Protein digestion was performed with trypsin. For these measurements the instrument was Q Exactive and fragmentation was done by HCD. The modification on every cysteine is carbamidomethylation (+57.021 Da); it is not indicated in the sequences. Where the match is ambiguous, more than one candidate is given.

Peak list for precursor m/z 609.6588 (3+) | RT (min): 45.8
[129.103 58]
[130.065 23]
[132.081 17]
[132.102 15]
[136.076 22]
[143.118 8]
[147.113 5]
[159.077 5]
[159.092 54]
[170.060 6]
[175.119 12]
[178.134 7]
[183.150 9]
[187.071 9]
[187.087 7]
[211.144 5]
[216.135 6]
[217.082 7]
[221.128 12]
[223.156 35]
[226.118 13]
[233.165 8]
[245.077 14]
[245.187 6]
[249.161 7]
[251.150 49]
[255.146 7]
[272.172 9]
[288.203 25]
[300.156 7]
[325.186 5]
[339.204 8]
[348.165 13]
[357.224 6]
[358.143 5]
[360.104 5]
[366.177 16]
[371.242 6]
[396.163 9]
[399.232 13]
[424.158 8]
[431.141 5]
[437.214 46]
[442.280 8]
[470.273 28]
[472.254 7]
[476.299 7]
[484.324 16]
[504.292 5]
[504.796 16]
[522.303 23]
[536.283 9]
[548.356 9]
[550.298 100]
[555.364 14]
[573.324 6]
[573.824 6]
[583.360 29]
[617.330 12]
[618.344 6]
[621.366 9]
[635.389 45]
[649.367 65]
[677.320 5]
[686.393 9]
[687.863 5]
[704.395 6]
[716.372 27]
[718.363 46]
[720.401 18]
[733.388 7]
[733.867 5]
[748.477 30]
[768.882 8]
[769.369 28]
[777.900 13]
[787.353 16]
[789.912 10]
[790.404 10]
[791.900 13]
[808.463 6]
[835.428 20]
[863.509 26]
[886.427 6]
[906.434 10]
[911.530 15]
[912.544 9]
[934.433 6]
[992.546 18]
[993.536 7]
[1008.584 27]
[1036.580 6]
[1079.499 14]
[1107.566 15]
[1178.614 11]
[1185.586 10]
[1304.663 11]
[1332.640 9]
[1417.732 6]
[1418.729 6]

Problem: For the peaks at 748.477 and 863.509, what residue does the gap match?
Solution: The difference is 115.032, which corresponds to aspartate (D), residue mass 115.027.

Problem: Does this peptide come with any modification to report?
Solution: No, none.

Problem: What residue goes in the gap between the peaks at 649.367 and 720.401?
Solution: Gap of 71.034 observed, consistent with residue mass 71.037 for alanine (A).

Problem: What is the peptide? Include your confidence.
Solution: HLDALVADEDLSRFIL
Match probability: 99%

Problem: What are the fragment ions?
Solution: y1 132.102, y2 245.187, y4 548.356, y5 635.389, y6 748.477, y7 863.509, y8 992.546, y9 1107.566, y10 1178.614, b2 251.150, b3 366.177, b4 437.214, b5 550.298, b6 649.367, b6++ 325.186, b7 720.401, b8 835.428, b10 1079.499, b13++ 718.363, b14++ 791.900, b3-H2O 348.165, a2 223.156, a5 522.303, int. DA-CO 159.077, int. DA 187.071, int. DE-CO 217.082, int. DE 245.077, int. LDA 300.156, int. LSR 357.224, int. DED 360.104, int. ADED 431.141, int. DLSR 472.254, int. LSRF 504.292